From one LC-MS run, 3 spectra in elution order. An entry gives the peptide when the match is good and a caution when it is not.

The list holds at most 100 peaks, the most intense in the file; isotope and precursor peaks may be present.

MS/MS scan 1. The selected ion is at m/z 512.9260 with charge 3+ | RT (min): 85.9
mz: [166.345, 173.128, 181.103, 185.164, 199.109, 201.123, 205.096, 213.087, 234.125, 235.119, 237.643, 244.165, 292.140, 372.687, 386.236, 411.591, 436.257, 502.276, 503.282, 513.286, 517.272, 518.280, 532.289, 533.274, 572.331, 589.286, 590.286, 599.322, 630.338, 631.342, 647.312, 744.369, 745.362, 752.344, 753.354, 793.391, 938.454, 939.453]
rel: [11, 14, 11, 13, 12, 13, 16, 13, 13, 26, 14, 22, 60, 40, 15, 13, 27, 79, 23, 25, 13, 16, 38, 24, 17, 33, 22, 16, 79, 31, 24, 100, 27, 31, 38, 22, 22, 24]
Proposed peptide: H(cam)PPIQYPDWQAK
P(correct): 50%
Alternatives: (cam)-HPPIQYPDWQAK, 15%; none of these, 35%
Same sequence; the site is what is uncertain.
Labelled peaks, taking the likeliest candidate: 201.123 (y2-NH3), 213.087 (internal-PD), 292.140 (b2), 372.687 (y6^2+), 436.257 (internal-PPIQ), 502.276 (b4), 503.282 (b4 isotope), 532.289 (y4), 599.322 (internal-PPIQY), 630.338 (b5), 631.342 (b5 isotope), 647.312 (y5), 744.369 (y6), 793.391 (b6)

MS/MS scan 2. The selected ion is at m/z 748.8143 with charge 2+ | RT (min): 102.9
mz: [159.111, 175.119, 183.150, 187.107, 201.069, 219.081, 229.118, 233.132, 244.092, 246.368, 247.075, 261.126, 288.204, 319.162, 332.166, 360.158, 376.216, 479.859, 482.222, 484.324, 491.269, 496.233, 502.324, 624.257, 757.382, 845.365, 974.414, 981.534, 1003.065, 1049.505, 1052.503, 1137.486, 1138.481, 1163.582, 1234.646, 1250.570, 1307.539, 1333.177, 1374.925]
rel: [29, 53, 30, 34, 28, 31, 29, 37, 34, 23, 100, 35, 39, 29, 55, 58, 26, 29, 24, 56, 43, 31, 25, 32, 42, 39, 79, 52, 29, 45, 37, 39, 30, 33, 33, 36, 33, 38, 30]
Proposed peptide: MDLYEYEAYD(cam)K
P(correct): 60%
Alternatives: MDLYEYEAYDK(cam), 15%; none of these, 25%
Same sequence; the site is what is uncertain.
Labelled peaks, taking the likeliest candidate: 219.081 (a2), 247.075 (b2), 319.162 (y2), 332.166 (a3), 360.158 (b3), 482.222 (y3), 845.365 (y6), 974.414 (y7), 1137.486 (y8), 1138.481 (y8 isotope), 1250.570 (y9)

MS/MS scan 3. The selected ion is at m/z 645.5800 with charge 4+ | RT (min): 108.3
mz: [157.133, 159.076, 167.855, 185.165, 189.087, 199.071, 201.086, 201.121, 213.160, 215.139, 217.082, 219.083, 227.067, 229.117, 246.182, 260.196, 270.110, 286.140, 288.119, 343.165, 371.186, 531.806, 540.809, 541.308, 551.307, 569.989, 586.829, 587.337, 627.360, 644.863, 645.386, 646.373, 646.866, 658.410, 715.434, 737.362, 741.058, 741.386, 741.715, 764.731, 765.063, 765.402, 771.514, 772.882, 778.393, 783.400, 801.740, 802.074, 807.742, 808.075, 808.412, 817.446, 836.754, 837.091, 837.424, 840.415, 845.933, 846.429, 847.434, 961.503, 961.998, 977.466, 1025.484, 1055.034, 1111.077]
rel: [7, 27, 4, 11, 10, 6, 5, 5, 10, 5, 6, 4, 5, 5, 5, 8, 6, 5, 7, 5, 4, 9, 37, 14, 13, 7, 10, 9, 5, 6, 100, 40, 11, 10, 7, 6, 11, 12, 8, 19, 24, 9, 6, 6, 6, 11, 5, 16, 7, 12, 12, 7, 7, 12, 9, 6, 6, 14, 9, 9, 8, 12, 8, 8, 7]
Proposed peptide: ASEALE(cam)DLKGDNHDQQLGIDIIK
P(correct): 15%
Alternatives: ASEALEDLKGDNHDQQLGID(cam)IIK, 10%; ASEALED(cam)LKGDNHDQQLGIDIIK, 5%; none of these, 70%
Same sequence; the site is what is uncertain.
Labelled peaks, taking the likeliest candidate: 159.076 (b2), 260.196 (y2), 270.110 (b3-H2O), 286.140 (internal-GID), 288.119 (b3), 658.410 (y6), 741.058 (y19^3+), 764.731 (y20^3+), 765.063 (y20^3+ isotope), 765.402 (y20^3+ 2nd isotope), 783.400 (y14^2+), 807.742 (y21^3+), 808.075 (y21^3+ isotope), 808.412 (y21^3+ 2nd isotope), 836.754 (y22^3+), 837.091 (y22^3+ isotope), 837.424 (y22^3+ 2nd isotope), 961.503 (y17^2+), 961.998 (y17^2+ isotope), 1111.077 (y19^2+)

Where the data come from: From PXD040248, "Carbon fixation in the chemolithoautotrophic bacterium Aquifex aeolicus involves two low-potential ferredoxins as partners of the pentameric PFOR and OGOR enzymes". The sample material stems from Aquifex aeolicus. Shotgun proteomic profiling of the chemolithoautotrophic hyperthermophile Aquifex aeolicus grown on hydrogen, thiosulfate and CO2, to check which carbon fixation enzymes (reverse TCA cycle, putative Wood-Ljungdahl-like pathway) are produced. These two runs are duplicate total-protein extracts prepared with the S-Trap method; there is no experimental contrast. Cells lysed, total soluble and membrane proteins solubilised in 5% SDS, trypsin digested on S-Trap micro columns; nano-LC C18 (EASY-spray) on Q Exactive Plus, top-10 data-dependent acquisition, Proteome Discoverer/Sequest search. Recorded for this sample: strain: VF5; material: cells; medium: SME mineral medium with H2/CO2 and thiosulfate; time: late exponential phase; extract: soluble fraction. The proteins had been digested by trypsin. Fragmentation: HCD.